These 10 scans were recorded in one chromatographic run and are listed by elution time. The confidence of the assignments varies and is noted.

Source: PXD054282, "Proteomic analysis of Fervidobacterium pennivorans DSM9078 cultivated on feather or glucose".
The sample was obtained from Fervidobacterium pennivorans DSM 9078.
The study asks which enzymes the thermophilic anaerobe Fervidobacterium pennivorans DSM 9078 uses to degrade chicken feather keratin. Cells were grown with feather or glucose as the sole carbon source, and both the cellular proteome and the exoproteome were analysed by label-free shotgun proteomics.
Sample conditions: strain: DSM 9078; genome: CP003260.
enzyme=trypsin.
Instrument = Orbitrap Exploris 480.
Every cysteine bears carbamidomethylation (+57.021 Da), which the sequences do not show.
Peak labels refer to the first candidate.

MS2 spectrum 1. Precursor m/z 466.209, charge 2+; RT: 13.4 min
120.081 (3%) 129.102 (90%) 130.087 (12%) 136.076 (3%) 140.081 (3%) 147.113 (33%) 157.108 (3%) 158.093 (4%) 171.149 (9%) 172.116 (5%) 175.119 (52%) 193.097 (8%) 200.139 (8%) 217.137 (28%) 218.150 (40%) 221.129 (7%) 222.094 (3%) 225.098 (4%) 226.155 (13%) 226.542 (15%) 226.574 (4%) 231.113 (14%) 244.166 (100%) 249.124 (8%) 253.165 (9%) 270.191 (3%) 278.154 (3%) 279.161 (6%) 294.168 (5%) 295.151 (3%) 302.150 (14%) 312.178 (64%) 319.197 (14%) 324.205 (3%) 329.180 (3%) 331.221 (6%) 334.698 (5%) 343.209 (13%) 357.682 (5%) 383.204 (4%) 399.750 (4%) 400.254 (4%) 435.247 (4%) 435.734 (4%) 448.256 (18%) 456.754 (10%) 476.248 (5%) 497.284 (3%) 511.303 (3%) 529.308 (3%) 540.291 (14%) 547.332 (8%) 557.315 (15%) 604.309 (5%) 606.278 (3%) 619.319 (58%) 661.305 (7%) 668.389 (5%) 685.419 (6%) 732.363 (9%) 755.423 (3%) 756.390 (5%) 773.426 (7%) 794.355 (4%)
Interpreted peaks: y1-H2O at 129.102; y1-NH3 at 130.087; y1 at 147.113; b2 at 225.098; y2 at 278.154; y5 at 606.278; y7 at 794.355
What it could be:
- HSTPCAMK, 75%

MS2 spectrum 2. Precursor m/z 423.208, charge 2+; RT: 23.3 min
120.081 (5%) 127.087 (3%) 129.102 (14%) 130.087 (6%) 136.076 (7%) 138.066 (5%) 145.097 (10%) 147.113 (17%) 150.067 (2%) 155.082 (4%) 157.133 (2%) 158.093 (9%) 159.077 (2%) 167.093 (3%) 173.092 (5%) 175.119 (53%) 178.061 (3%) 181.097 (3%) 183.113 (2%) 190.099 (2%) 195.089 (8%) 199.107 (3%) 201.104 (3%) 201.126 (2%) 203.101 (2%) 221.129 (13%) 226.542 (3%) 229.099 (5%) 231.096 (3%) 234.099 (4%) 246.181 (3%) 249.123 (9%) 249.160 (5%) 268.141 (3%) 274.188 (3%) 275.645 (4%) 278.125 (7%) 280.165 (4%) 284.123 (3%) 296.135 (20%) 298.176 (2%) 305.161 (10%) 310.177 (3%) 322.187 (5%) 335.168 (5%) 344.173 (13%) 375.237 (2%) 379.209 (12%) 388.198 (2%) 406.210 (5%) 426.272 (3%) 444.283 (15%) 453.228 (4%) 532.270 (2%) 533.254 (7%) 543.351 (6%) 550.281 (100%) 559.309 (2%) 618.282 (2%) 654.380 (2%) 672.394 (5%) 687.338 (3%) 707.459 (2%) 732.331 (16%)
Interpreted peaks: imm F at 120.081; y1-NH3 at 158.093; b2 at 159.077; GH-CO internal at 167.093; y1 at 175.119; GH internal at 195.089; PM-CO internal at 201.104; PM internal at 229.099; a3 at 268.141; y4++ at 275.645; b3-H2O at 278.125; b3 at 296.135; y2-NH3 at 305.161; y2 at 322.187; y5++ at 344.173; y3 at 453.228; y4-H2O at 532.270; y4-NH3 at 533.254; y4 at 550.281; y5 at 687.338
What it could be:
- TGHPMFR, 98%
Mods: none
Monoisotopic mass: 844.4014 Da
Explained intensity: 54%
Bond coverage: 5 of 6
Species: Fervidobacterium pennivorans

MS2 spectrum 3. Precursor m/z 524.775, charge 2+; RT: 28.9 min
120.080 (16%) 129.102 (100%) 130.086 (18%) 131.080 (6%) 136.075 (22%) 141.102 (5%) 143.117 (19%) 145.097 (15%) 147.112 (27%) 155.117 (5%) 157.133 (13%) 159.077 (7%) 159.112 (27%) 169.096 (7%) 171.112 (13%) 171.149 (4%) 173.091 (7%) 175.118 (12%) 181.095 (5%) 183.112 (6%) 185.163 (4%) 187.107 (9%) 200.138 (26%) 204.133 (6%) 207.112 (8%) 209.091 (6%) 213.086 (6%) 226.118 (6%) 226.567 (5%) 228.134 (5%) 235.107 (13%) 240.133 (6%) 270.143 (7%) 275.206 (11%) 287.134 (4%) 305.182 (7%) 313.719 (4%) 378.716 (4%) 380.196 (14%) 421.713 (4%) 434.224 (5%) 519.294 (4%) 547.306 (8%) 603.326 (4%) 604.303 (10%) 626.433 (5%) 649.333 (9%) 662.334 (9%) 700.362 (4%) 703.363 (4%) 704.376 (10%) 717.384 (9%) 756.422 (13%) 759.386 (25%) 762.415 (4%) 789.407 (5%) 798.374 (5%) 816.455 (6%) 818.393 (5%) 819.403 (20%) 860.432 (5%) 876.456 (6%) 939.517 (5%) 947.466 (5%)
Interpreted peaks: y1-H2O at 129.102; y1-NH3 at 130.086; y1 at 147.112; a2 at 159.112; b2-H2O at 169.096; b2 at 187.107; y2-H2O at 200.138; b3-H2O at 270.143; y3 at 305.182; y7++ at 380.196; y8-H2O++ at 421.713; y4 at 434.224; y5 at 547.306; y6 at 662.334; y7 at 759.386; y8 at 860.432; y9 at 947.466
What it could be:
- VSTPDIESAK at M+2, 99%
Mods: none
Monoisotopic mass: 1045.5292 Da
Explained intensity: 45%
Bond coverage: 8 of 9
Species: Fervidobacterium pennivorans

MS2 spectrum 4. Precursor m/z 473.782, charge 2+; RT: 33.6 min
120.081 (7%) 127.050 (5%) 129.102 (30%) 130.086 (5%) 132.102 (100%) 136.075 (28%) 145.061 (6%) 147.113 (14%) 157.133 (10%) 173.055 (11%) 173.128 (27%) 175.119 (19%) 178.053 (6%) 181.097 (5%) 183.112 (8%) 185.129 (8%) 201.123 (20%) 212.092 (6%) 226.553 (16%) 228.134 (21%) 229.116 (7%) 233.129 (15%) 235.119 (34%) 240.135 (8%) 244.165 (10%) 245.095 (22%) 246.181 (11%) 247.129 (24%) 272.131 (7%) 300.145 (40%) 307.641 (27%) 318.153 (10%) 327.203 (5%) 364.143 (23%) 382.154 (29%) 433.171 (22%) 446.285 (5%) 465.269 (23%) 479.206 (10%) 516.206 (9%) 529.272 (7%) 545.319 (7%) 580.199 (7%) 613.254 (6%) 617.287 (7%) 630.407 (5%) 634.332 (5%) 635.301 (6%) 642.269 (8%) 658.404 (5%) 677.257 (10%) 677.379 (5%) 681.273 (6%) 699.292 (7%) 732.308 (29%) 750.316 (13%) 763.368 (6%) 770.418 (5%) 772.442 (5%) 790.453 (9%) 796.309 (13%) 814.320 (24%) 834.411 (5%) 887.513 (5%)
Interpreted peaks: imm F at 120.081; y1 at 175.119; y2-NH3 at 272.131; prec-NH3++ at 465.269; b5 at 545.319; a6 at 630.407; b6 at 658.404; y6 at 677.379; b7 at 772.442; y7 at 790.453
What it could be:
- RLGFAINR, 80%

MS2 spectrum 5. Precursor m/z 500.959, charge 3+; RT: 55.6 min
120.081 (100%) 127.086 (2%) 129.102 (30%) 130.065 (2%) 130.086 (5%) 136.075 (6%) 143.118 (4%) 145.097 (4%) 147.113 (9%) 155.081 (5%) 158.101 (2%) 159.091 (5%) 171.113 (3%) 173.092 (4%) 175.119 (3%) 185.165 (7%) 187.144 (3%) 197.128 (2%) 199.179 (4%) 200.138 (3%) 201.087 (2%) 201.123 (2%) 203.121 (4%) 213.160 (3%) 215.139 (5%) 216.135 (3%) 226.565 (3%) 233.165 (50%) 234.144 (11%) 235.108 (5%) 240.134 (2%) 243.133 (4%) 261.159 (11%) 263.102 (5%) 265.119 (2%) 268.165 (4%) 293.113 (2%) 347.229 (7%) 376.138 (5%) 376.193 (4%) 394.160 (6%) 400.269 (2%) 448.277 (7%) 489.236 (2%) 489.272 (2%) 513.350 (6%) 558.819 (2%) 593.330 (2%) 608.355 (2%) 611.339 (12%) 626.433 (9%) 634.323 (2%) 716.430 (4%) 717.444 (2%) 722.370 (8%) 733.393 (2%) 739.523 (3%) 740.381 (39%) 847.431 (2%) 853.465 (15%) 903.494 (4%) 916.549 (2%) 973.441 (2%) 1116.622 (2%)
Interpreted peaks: y1-H2O at 129.102; y1-NH3 at 130.086; a2 at 145.097; y1 at 147.113; b2-H2O at 155.081; b2 at 173.092; b3-H2O at 268.165; y10++ at 558.819; y11++ at 608.355; y6 at 716.430; y8 at 916.549; y10 at 1116.622
What it could be:
- ATLVAESIAQKIEK, 90%
Mods: none
Monoisotopic mass: 1499.8559 Da
Explained intensity: 16%
Bond coverage: 6 of 13
Species: Fervidobacterium pennivorans

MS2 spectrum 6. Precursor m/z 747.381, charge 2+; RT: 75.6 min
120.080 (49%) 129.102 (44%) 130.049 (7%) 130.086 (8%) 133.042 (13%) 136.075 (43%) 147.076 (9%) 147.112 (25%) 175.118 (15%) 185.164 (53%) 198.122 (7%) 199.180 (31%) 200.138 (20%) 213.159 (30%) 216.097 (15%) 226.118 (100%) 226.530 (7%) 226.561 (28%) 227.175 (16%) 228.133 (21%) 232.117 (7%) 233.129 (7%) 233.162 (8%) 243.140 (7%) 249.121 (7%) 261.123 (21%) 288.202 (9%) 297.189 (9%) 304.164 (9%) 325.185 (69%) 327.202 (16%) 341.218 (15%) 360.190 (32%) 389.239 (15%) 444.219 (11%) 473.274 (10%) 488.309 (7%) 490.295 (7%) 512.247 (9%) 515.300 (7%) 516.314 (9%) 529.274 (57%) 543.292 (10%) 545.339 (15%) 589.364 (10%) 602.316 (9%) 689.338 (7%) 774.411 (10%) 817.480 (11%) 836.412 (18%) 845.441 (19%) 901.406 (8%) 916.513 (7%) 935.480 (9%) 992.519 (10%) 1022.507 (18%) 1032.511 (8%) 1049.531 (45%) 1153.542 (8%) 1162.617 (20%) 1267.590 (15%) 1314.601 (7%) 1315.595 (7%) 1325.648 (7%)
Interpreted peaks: imm F at 120.080; y1-H2O at 129.102; y1-NH3 at 130.086; y1 at 147.112; a2 at 199.180; b2 at 227.175; b3 at 341.218; y6 at 689.338; y7 at 836.412; y8 at 935.480; y9 at 1022.507; y10 at 1153.542; y11 at 1267.590
What it could be:
- IINMSVFEEGNIK, 90%
Mods: none
Monoisotopic mass: 1492.7596 Da
Explained intensity: 22%
Bond coverage: 7 of 12
Species: Fervidobacterium pennivorans

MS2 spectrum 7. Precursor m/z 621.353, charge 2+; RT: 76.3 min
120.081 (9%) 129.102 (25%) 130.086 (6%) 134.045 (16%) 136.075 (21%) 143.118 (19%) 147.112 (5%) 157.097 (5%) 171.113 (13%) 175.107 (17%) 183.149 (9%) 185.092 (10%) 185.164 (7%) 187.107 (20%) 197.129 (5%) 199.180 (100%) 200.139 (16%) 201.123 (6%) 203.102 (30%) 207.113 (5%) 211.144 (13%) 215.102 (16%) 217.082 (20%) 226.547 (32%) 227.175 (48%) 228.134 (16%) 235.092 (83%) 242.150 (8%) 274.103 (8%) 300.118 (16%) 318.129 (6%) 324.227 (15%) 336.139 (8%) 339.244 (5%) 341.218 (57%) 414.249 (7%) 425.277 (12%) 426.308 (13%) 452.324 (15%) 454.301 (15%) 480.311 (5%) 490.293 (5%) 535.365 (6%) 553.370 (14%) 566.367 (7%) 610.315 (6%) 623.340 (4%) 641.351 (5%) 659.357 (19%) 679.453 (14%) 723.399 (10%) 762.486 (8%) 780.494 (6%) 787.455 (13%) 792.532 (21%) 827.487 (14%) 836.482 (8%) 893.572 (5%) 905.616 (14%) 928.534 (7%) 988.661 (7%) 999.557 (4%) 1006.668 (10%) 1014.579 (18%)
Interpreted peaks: y1-H2O at 129.102; y1-NH3 at 130.086; imm Y at 136.075; a2 at 143.118; y1 at 147.112; b2 at 171.113; b3 at 242.150; y5 at 610.315; y6 at 723.399; y7 at 836.482; y8 at 999.557
What it could be:
- GIAYLLSVNYK at M+1, 90%
Mods: none
Monoisotopic mass: 1239.6863 Da
Explained intensity: 13%
Bond coverage: 6 of 10
Species: Fervidobacterium pennivorans

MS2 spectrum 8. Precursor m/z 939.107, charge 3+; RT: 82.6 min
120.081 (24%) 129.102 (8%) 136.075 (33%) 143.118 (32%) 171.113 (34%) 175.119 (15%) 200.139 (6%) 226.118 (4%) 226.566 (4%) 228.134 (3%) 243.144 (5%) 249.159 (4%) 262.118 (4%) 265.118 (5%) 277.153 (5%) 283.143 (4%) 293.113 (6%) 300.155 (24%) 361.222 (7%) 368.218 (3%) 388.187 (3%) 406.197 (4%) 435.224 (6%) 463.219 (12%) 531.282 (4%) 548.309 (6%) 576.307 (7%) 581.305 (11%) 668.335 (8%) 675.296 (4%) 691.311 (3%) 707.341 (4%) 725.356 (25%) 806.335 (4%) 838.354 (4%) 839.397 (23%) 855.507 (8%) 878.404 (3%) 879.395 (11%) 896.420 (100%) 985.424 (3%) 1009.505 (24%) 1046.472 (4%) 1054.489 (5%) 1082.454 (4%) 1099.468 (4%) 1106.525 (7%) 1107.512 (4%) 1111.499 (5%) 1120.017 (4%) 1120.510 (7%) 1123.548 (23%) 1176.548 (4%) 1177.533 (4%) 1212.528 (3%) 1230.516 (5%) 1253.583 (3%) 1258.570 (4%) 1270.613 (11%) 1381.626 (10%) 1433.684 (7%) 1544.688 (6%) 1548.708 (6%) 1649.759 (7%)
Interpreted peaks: imm F at 120.081; imm Y at 136.075; a2 at 143.118; b2 at 171.113; y1 at 175.119; NL-CO internal at 200.139; NL internal at 228.134; NK internal at 243.144; YL-CO internal at 249.159; FN internal at 262.118; EY-CO internal at 265.118; YL internal at 277.153; EY internal at 293.113; b3 at 300.155; y3 at 361.222; LEY-H2O internal at 388.187; LEY internal at 406.197; a4 at 435.224; b4 at 463.219; a5 at 548.309; b5 at 576.307; y5 at 581.305; y6 at 668.335; b12++ at 691.311; b6 at 707.341; y7 at 725.356; y8 at 839.397; y9-H2O at 878.404; y9-NH3 at 879.395; y9 at 896.420; y10 at 1009.505; y19++ at 1054.489; y11-NH3 at 1106.525; y20-NH3++ at 1111.499; y20++ at 1120.017; y20++ isotope at 1120.510; y11 at 1123.548; y21++ at 1176.548; y12-NH3 at 1253.583; y12 at 1270.613; b12 at 1381.626; y13 at 1433.684; b13 at 1544.688; y14 at 1548.708; y15 at 1649.759
What it could be:
- GLEYLMSENKTDYFNLGNGSGYSVR at M+1, 99%
Mods: none
Monoisotopic mass: 2813.2967 Da
Explained intensity: 87%
Bond coverage: 18 of 24
Species: Fervidobacterium pennivorans

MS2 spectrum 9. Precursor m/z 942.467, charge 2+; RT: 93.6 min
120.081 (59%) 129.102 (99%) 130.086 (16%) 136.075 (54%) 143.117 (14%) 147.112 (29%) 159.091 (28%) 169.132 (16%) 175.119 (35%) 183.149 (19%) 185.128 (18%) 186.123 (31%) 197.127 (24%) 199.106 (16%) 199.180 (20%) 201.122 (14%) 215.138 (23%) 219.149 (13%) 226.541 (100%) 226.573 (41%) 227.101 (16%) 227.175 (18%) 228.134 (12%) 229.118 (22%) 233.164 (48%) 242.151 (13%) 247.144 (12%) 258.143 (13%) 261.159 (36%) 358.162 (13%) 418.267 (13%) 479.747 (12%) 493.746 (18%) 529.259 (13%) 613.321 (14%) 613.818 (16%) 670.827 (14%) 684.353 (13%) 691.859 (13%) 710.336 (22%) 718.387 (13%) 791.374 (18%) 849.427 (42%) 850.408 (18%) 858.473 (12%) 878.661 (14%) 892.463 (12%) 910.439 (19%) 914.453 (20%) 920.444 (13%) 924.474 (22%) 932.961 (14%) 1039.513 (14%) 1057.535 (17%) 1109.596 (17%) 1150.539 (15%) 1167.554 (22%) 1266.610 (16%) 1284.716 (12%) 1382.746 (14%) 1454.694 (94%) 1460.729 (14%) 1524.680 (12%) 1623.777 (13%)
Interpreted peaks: imm F at 120.081; y1-H2O at 129.102; y1-NH3 at 130.086; y1 at 147.112; a2 at 233.164; y2-H2O at 258.143; b2 at 261.159; VEE internal at 358.162; y6 at 710.336; y8 at 910.439; y9 at 1039.513; y10-NH3 at 1150.539; y10 at 1167.554; y11 at 1266.610; y13 at 1524.680; y14 at 1623.777
What it could be:
- FIVEEVQESIGETFQ[Deamidated]K, 90%
Mods: deamidation on Q15
Monoisotopic mass: 1882.9200 Da
Explained intensity: 30%
Bond coverage: 8 of 15
Species: Fervidobacterium pennivorans

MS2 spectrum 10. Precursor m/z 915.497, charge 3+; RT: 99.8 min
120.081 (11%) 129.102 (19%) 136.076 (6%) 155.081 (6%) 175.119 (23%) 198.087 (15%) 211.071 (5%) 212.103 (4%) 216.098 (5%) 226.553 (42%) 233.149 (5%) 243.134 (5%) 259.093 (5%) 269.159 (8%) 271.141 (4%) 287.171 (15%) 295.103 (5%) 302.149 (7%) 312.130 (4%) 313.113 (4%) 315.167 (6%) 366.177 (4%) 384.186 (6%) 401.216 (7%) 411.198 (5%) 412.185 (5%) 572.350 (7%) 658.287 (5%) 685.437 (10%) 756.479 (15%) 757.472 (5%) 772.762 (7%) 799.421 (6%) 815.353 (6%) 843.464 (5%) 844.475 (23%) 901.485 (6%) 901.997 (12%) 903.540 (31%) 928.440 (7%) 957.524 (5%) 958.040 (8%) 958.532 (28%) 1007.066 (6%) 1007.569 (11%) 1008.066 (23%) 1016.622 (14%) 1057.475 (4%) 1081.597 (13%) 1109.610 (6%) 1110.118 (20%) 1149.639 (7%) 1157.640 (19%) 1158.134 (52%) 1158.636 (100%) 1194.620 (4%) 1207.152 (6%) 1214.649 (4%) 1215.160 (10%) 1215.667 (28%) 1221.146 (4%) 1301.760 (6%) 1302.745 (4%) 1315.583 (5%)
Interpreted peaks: imm F at 120.081; PG internal at 155.081; y1 at 175.119; b3-H2O at 198.087; NP internal at 212.103; b3 at 216.098; GVN internal at 271.141; a4 at 287.171; PGF internal at 302.149; b4 at 315.167; PGFV internal at 401.216; b5-H2O at 411.198; b5-NH3 at 412.185; y15++ at 844.475; y16++ at 901.997; y17++ at 958.532; y18++ at 1008.066; y19++ at 1081.597; y20++ at 1110.118; y21-H2O++ at 1149.639; y21++ at 1158.636; y22-NH3++ at 1207.152; y22++ at 1215.667
What it could be:
- GTGVNPGFVLDTLIIALTGVCTRVDR, 90%
Mods: only the fixed ones
Monoisotopic mass: 2743.4691 Da
Explained intensity: 49%
Bond coverage: 10 of 25
Species: Fervidobacterium pennivorans